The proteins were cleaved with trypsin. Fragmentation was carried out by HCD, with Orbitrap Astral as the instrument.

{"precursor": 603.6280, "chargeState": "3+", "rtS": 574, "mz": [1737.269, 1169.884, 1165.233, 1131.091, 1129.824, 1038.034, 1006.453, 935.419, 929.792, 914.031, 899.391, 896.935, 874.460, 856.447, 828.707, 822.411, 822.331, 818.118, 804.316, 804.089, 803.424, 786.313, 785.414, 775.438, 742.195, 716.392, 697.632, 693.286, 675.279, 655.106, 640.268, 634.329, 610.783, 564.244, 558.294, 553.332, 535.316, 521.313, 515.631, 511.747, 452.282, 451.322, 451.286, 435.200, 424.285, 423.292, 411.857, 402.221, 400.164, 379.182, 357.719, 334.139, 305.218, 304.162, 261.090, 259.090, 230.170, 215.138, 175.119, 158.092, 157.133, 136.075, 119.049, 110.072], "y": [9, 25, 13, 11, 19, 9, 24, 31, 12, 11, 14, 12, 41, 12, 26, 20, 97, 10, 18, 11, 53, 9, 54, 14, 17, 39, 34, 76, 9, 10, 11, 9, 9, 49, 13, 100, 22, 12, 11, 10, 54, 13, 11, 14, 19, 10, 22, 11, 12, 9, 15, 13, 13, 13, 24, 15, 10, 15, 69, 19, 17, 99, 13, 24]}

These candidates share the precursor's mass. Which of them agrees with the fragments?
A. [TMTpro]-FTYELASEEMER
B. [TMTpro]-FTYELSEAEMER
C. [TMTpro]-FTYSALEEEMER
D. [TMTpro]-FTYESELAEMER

It's C: [TMTpro]-FTYSALEEEMER. The b and y ions that match come to 8 for A, 7 for B, 13 for C and 7 for D.

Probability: 99%
Peak annotations:
b2 553.33
Y immonium 136.08
y6 822.33
y5 693.29
y1 175.12
b4-H2O 785.41
b1 452.28
b4 803.42
y4 564.24
b5 874.46
b3 716.39
y7 935.42
y8 1006.45
internal EM 261.09
b2-H2O 535.32
a1 424.29
y1-NH3 158.09
y6-H2O 804.32
internal EE 259.09
y3 435.20
y2 304.16
b5-H2O 856.45
y5-H2O 675.28